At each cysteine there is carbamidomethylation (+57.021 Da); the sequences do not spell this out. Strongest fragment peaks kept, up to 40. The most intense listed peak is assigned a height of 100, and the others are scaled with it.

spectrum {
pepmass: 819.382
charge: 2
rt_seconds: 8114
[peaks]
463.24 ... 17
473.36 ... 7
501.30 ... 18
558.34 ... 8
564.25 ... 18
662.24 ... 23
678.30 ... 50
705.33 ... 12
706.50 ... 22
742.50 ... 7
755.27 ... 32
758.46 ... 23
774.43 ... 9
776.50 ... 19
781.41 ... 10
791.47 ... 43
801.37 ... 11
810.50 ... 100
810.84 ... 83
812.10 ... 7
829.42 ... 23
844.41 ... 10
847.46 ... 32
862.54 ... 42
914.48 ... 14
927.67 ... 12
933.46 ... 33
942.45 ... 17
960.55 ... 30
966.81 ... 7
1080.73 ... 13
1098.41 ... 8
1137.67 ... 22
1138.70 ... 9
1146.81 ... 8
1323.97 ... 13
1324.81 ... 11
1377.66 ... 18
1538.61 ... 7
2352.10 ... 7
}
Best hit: AGWWGFAALNTSDNK (prob. 0.99)
PTMs: none
Molecular formula: C75H104N20O22
Calculated monoisotopic mass: 1636.7634 Da
Matched intensity: 73%
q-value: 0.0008
Source protein: DUF4198 (dnm_028700, A0A975GMF4)
Location: 218-232
Neutral mass: 1636.749 Da
Fragment assignments: 463.24 [y4], 473.36 [a4], 501.30 [b4], 558.34 [b5], 564.25 [y5], 662.24 [y12 2+], 678.30 [y6], 705.33 [b6], 755.27 [y13 2+], 758.46 [b7-H2O], 774.43 [y7-NH3], 776.50 [b7], 791.47 [y7], 810.50 [precursor-H2O 2+], 829.42 [b8-H2O], 844.41 [y8-H2O], 847.46 [b8], 862.54 [y8], 933.46 [y9], 942.45 [b9-H2O], 960.55 [b9], 1080.73 [y10], 1137.67 [y11], 1138.70 [y11 13C], 1377.66 [b13]

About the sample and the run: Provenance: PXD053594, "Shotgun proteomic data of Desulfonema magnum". In terms of species, the sample is from Desulfonema magnum str. Montpellier. Experimental condition: material: cells; medium: benzoate; extract: whole-cell lysate, in-solution tryptic digest (shotgun). Proteins were proteolysed with trypsin. MS/MS acquired on Bruker Daltonics amaZon series. Fragment masses are of low resolution, good to about 0.5 m/z.